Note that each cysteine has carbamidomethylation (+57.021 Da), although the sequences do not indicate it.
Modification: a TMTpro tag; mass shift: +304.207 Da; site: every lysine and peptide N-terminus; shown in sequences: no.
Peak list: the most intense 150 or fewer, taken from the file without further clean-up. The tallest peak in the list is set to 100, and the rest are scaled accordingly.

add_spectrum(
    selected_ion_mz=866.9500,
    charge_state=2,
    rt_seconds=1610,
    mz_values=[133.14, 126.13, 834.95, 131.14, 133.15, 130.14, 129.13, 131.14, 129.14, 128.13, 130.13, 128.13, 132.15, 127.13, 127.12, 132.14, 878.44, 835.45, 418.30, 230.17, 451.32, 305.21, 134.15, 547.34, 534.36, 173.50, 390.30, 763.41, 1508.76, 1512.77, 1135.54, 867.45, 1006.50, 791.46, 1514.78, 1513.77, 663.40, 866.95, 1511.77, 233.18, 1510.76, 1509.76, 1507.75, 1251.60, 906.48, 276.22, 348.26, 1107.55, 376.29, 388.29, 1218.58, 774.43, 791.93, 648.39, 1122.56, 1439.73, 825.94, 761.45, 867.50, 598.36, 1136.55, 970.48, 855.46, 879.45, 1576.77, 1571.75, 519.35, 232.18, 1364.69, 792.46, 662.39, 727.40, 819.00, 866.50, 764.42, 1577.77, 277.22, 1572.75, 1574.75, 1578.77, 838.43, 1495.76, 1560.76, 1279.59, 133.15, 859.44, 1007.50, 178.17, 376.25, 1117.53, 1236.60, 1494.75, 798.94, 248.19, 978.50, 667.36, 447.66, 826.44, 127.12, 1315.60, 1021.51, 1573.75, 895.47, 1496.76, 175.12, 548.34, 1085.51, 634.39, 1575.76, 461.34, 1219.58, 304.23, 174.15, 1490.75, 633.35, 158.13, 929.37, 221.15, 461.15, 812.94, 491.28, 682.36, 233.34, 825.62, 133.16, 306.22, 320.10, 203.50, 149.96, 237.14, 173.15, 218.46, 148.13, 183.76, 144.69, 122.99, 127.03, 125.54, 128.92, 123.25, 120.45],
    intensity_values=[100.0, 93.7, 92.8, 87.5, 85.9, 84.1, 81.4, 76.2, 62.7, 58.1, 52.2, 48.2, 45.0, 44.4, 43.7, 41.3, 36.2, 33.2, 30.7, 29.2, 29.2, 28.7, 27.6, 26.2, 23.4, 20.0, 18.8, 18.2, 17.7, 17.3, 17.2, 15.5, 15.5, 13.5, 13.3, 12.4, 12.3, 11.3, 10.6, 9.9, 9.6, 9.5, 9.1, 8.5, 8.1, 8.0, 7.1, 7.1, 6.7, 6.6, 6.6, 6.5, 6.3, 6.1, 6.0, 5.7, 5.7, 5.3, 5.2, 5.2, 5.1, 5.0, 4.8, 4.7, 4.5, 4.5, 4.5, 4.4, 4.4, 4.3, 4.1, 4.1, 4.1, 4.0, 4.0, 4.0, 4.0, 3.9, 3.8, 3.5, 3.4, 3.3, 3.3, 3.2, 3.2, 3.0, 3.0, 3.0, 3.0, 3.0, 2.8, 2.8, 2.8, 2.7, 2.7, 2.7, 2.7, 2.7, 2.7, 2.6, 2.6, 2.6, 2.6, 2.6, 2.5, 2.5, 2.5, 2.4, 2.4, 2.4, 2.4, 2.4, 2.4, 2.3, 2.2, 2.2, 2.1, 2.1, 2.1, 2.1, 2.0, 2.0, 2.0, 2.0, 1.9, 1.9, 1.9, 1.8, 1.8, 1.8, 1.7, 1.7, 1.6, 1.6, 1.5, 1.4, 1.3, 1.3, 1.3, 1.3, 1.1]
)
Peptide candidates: {"LETDDQEM[+15.9949]K": 0.99}
Bond coverage: 8 of 8
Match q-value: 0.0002
Organism: Rattus norvegicus
Precursor neutral mass: 1731.885 Da
Ions assigned: reporter = 133.14; reporter = 126.13; precursor-CH4SO^2 = 834.95; reporter = 131.14; reporter = 133.15; reporter = 130.14; reporter = 129.13; reporter = 131.14; reporter = 129.14; reporter = 128.13; reporter = 130.13; reporter = 128.13; reporter = 132.15; reporter = 127.13; reporter = 127.12; reporter = 132.14; b5 = 878.44; precursor-CH4SO^2 isotope = 835.45; b1 = 418.30; y1 = 451.32; cleaved tag = 305.21; reporter = 134.15; b2 = 547.34; y2-CH4SO = 534.36; a1 = 390.30; b4 = 763.41; b7 = 1135.54; precursor^2 isotope = 867.45; b6 = 1006.50; y4-CH4SO = 791.46; y3-CH4SO = 663.40; precursor^2 = 866.95; y8-CH4SO = 1251.60; y5-CH4SO = 906.48; a7 = 1107.55; b8-CH4SO = 1218.58; b3 = 648.39; y7-CH4SO = 1122.56; y2 = 598.36; b7 isotope = 1136.55; y5 = 970.48; y4 = 855.46; b5 isotope = 879.45; a2 = 519.35; y4-CH4SO isotope = 792.46; y3 = 727.40; b4 isotope = 764.42; y4-NH3 = 838.43; reporter = 133.15; b6 isotope = 1007.50; b7-H2O = 1117.53; a6 = 978.50; reporter = 127.12; y8 = 1315.60; y6-CH4SO = 1021.51; b2 isotope = 548.34; y6 = 1085.51; b8-CH4SO isotope = 1219.58; int(ETDD) = 461.15; reporter = 133.16; cleaved tag isotope = 306.22

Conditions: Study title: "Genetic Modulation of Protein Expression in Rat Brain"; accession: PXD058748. The specimen is from Rattus norvegicus. Sample details: material: whole brain. Digestion was done with trypsin. Fragmentation: HCD; instrument: Orbitrap Fusion.